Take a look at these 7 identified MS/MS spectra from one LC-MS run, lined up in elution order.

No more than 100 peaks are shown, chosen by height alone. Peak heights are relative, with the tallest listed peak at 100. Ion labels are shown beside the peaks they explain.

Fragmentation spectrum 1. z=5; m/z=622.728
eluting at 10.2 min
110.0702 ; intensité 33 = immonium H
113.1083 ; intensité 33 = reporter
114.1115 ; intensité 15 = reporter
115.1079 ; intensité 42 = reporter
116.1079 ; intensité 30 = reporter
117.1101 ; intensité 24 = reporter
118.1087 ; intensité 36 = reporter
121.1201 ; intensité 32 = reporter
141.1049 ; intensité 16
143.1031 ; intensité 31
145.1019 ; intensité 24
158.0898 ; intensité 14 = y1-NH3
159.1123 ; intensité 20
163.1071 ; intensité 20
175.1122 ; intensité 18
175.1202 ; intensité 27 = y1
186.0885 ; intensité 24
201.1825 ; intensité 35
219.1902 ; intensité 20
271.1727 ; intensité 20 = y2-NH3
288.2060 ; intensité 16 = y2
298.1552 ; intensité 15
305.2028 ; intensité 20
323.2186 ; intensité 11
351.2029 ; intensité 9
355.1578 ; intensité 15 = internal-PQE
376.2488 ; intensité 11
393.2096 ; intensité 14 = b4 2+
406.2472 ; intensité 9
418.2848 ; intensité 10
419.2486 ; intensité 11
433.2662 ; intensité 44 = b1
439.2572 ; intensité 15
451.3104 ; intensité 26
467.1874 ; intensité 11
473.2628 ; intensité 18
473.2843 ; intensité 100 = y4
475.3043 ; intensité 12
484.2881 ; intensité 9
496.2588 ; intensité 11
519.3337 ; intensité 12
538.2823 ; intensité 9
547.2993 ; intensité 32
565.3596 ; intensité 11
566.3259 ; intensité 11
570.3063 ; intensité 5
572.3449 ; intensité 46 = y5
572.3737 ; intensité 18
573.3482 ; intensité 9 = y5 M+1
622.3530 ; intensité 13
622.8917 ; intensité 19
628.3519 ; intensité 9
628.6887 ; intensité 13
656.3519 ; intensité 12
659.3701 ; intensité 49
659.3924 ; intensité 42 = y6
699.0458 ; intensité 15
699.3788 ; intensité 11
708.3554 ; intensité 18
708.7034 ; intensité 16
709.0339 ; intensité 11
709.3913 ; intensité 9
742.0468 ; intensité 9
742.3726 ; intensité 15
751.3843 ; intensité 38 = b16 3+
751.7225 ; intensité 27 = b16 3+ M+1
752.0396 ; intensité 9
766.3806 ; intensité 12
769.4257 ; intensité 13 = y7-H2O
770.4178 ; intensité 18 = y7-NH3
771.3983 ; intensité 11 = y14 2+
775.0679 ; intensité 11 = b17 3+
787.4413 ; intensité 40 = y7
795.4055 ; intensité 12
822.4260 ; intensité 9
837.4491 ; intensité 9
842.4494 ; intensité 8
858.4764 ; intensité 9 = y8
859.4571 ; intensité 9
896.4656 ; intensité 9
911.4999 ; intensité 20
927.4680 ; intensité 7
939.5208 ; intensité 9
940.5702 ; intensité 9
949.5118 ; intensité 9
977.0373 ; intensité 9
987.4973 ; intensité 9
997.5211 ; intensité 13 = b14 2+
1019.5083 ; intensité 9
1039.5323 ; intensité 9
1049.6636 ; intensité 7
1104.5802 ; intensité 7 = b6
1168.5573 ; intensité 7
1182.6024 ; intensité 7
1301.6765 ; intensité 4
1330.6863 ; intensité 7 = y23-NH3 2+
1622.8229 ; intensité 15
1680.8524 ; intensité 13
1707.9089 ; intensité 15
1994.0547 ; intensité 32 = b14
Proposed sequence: [iTRAQ8plex]-QNHTYRPNRPVTPQEEAQSVGQLR (99%)
Bond coverage: 12 of 23

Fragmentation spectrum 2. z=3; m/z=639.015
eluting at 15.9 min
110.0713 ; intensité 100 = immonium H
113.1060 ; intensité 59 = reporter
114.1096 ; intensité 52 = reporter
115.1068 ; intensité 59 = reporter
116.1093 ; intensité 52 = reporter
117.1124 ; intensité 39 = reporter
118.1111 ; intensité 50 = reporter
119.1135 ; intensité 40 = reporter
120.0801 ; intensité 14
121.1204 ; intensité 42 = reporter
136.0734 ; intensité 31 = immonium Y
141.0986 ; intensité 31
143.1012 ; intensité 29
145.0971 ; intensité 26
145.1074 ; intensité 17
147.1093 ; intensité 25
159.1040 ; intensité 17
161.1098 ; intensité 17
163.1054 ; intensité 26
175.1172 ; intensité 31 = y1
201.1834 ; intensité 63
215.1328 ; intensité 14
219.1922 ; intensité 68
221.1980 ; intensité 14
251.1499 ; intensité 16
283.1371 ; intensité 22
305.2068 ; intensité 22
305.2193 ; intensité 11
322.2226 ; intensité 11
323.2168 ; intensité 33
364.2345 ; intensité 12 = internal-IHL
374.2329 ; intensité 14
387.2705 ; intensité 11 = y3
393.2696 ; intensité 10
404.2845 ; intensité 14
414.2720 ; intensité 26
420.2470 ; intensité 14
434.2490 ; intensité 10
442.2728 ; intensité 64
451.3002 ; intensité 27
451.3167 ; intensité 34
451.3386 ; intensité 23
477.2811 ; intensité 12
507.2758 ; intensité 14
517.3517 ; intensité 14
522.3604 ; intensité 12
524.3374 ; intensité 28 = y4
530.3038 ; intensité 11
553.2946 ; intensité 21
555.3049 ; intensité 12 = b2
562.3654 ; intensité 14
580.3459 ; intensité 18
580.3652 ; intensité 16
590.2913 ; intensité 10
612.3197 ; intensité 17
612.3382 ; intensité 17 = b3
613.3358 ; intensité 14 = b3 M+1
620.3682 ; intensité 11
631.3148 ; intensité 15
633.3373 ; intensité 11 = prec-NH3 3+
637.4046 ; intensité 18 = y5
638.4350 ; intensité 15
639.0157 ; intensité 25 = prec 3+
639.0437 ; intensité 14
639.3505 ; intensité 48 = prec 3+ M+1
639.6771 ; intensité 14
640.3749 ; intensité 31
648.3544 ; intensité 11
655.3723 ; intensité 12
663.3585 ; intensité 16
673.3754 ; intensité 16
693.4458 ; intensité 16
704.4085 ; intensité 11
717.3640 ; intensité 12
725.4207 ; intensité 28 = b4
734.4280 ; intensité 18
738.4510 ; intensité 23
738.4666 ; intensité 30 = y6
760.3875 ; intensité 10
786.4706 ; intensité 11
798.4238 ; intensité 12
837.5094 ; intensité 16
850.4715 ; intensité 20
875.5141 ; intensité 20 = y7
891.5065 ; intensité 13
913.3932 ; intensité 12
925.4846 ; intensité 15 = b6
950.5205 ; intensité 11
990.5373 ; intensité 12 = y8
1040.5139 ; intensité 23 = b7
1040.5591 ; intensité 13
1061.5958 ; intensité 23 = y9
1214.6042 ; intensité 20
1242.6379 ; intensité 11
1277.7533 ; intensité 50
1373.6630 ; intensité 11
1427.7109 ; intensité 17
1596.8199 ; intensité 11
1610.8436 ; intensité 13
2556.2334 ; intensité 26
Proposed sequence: [iTRAQ8plex]-SYGLEADHTIHLVR (99%)
Bond coverage: 11 of 13

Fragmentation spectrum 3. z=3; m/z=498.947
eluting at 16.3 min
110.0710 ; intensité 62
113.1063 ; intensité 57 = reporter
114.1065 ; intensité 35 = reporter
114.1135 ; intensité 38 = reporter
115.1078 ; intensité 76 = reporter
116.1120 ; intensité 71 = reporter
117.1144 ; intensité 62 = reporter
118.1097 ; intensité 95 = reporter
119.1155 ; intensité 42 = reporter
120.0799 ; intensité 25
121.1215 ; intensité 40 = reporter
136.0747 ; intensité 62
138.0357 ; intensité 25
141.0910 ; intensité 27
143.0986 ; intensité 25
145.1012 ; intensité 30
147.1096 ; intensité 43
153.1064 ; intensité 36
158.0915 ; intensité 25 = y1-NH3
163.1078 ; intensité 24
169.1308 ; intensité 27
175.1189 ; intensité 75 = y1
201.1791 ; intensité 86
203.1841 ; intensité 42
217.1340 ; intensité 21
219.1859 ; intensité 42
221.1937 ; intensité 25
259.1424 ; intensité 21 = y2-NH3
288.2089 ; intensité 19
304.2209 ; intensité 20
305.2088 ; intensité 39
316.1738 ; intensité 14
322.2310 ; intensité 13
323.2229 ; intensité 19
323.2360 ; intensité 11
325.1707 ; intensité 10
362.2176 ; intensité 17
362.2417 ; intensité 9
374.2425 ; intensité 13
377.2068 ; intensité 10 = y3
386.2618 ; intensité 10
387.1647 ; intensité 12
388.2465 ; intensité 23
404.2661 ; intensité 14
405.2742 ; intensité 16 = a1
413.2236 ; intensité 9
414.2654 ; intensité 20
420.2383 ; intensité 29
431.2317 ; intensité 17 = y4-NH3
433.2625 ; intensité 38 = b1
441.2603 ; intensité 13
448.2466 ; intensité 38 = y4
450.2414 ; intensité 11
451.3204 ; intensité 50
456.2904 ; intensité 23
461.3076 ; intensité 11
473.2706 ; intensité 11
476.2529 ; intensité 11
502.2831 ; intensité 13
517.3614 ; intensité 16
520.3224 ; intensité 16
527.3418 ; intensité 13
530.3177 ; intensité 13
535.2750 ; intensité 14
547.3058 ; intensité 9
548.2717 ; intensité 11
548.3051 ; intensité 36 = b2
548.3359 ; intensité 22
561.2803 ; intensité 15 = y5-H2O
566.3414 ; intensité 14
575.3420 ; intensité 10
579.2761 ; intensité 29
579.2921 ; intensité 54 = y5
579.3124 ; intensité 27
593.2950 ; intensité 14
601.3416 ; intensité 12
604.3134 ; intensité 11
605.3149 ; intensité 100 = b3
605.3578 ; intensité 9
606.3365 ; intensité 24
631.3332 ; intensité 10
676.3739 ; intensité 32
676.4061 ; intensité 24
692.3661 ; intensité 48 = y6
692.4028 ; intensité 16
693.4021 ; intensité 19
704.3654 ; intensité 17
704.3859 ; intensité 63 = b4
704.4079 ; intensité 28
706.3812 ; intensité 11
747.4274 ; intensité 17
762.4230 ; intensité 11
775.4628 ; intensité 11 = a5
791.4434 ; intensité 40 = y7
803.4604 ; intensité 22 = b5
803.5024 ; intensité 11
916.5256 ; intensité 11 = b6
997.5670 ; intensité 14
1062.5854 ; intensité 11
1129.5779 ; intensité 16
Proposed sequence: [iTRAQ8plex]-QDGVVLMATTR (99%)
Bond coverage: 9 of 10

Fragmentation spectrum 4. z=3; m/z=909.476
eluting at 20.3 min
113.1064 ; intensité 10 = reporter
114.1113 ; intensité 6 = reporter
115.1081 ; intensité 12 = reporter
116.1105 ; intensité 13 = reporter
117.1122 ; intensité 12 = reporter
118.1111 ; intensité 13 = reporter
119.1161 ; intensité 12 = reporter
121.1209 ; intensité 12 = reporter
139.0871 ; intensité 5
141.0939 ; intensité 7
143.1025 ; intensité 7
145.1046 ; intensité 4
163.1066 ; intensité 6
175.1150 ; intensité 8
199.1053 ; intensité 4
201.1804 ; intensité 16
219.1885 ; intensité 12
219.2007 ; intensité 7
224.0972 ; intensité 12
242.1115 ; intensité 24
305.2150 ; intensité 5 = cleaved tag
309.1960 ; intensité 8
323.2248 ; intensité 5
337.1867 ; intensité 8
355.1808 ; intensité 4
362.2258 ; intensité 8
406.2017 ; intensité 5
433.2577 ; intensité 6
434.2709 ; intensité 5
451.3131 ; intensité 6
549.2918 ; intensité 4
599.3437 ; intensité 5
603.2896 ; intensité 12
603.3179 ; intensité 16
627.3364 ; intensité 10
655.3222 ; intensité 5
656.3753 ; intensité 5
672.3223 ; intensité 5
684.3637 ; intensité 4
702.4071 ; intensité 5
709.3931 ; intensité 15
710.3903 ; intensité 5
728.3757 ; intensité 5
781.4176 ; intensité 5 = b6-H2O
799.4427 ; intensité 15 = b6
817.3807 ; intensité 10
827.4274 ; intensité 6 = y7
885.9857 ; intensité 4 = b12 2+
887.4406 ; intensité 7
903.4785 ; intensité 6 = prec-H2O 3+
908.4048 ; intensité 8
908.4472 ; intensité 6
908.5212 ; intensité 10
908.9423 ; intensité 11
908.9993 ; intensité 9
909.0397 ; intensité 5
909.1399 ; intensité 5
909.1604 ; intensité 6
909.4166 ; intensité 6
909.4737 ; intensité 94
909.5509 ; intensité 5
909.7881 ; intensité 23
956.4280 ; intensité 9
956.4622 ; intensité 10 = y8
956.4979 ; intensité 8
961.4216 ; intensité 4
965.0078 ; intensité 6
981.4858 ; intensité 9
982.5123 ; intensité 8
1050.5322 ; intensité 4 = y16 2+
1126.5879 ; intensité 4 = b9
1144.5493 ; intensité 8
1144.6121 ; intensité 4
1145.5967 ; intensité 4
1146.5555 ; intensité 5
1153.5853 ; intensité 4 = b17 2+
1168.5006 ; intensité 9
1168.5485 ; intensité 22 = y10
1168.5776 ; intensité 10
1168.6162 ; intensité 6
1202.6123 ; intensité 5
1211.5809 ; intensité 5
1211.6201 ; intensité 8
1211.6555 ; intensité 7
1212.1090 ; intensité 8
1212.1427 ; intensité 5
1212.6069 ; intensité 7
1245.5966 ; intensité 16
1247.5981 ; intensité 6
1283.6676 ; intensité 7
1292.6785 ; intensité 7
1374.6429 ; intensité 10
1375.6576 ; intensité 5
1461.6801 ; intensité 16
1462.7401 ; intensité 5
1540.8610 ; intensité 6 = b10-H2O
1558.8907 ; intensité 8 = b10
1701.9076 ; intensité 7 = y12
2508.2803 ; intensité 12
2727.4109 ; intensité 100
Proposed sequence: [iTRAQ8plex]-GAGHTAPETK[iTRAQ8plex]PDEGFAMFVR (90%)
Bond coverage: 8 of 19
Organism: Arachis hypogaea

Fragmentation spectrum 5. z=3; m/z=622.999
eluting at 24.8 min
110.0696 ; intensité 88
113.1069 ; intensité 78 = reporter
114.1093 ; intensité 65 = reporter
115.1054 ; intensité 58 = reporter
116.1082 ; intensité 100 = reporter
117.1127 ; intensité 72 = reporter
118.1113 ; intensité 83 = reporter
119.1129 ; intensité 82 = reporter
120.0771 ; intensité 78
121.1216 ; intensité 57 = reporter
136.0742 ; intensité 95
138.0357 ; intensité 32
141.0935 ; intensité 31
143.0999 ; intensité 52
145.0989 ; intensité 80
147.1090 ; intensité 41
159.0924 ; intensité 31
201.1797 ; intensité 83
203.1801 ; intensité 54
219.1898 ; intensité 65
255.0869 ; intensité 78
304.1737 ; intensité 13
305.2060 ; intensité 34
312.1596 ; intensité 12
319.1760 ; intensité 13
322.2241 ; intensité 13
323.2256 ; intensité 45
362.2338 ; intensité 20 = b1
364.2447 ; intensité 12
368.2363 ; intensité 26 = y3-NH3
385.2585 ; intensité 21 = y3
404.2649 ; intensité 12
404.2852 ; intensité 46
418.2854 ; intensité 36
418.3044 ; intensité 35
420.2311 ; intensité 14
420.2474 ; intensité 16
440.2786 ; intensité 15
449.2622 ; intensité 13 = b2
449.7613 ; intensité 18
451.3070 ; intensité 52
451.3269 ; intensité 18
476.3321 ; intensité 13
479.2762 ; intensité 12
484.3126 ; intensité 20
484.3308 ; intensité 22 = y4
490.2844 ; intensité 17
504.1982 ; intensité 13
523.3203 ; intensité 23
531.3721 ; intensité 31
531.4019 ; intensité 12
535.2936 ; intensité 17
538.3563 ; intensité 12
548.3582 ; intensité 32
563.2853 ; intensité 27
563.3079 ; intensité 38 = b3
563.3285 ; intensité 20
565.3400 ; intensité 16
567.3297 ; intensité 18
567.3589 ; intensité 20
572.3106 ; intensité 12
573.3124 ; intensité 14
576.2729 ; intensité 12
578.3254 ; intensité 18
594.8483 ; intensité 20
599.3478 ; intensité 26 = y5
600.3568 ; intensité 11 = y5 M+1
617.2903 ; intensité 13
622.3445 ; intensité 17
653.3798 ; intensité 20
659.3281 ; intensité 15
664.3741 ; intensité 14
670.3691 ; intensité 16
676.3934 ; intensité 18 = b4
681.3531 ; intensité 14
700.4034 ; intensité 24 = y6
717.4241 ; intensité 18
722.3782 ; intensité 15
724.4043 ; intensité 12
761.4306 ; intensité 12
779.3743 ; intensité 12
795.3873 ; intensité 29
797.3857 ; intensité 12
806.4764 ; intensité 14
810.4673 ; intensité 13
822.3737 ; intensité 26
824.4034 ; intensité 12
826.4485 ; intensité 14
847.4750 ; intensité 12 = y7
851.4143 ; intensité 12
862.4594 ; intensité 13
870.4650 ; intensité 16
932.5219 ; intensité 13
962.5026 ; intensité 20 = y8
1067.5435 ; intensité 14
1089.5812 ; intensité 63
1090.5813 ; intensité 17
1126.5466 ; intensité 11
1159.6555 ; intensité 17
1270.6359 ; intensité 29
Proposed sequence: [iTRAQ8plex]-GSNITGADFTDVPLR (90%)
Bond coverage: 10 of 14

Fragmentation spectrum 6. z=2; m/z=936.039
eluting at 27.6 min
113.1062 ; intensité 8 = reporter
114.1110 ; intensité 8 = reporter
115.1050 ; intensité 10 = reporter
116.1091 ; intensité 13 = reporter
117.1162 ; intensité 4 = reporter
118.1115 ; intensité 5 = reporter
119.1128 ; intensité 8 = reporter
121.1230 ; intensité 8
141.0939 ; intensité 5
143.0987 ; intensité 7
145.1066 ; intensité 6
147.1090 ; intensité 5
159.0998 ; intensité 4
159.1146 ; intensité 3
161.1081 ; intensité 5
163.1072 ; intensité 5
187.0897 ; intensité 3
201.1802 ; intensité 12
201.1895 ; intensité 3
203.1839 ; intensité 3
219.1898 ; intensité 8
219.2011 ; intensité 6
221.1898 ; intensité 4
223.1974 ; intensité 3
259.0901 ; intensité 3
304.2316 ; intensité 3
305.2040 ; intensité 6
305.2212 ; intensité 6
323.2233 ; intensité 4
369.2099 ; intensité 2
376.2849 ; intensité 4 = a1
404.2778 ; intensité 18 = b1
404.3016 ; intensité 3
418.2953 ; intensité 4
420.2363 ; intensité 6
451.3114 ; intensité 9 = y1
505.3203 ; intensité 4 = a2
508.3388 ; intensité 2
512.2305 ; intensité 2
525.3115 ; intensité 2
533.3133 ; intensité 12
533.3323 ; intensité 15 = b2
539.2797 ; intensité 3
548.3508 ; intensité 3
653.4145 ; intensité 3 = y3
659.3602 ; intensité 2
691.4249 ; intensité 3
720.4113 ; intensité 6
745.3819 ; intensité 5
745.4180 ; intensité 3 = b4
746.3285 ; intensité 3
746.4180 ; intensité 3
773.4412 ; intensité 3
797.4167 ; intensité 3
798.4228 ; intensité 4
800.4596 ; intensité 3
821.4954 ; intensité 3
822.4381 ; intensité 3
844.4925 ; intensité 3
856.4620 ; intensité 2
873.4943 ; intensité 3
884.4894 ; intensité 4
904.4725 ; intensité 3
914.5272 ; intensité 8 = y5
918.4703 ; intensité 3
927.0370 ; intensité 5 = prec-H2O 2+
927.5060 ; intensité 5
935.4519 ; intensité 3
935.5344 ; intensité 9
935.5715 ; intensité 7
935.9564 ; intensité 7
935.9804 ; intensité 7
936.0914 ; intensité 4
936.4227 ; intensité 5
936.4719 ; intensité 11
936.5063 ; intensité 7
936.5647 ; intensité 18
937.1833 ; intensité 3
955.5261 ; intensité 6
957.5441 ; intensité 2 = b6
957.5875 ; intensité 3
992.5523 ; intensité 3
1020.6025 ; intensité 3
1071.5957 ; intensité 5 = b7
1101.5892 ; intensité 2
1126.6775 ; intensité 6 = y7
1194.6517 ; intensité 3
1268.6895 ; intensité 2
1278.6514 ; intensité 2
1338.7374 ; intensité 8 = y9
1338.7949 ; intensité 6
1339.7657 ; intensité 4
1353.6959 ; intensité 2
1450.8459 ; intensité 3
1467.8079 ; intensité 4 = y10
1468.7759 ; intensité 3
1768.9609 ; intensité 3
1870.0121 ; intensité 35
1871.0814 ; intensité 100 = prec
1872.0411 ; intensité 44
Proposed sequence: [iTRAQ8plex]-VEPDVLNFTTK[iTRAQ8plex] (99%)
Bond coverage: 7 of 10

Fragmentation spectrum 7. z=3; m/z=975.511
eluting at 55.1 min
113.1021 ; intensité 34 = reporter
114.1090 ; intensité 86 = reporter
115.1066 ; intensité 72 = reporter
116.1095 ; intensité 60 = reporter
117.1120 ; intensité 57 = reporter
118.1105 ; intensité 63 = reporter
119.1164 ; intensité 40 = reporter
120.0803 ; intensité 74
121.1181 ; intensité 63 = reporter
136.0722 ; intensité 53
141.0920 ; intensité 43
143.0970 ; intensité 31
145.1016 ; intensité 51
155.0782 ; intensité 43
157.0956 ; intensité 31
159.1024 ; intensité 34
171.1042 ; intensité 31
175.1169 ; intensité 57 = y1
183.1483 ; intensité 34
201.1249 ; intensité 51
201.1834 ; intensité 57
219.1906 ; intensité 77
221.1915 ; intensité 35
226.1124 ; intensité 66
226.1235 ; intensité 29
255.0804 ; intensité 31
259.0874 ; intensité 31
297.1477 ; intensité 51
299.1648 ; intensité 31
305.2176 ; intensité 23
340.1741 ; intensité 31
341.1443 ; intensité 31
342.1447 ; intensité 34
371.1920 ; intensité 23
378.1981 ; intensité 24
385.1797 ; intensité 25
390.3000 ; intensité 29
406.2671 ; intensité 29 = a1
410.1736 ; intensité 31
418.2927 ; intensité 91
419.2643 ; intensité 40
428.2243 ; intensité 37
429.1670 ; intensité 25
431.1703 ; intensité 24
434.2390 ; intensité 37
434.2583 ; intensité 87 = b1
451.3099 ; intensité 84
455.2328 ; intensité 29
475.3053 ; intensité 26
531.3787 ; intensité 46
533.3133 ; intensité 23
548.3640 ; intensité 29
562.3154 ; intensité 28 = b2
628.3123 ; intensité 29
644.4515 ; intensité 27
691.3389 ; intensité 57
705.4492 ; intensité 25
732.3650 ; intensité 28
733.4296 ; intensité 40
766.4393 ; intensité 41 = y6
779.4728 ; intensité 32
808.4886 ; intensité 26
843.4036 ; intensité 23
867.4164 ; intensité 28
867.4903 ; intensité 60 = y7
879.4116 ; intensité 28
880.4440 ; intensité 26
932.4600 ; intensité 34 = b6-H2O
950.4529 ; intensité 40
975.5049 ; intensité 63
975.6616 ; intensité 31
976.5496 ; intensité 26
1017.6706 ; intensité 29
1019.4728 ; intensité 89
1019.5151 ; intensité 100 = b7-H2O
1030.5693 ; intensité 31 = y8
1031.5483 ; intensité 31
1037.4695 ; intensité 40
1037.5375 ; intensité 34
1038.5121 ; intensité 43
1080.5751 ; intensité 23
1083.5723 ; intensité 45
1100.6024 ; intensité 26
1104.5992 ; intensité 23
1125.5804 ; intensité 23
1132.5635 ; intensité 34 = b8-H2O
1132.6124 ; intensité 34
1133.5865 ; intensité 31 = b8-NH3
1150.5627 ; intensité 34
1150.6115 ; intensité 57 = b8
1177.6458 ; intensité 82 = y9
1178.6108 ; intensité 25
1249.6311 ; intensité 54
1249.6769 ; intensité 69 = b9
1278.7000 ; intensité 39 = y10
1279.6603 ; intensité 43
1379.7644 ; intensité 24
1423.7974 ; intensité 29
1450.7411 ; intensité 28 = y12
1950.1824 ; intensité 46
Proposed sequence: [iTRAQ8plex]-EQETSASLVPGAATTFYTYLITTR (90%)
Bond coverage: 11 of 23

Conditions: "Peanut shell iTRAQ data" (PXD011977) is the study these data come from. The sample was prepared from Arachis hypogaea. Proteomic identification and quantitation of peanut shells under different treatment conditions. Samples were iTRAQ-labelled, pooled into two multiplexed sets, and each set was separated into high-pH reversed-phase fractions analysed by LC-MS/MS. Conditions of this sample: run type: fraction series; material: shell; extract: high-pH reversed-phase peptide fraction; itraq channels: mixed treatment conditions. Protease for the digest: trypsin. Recorded on TripleTOF 5600.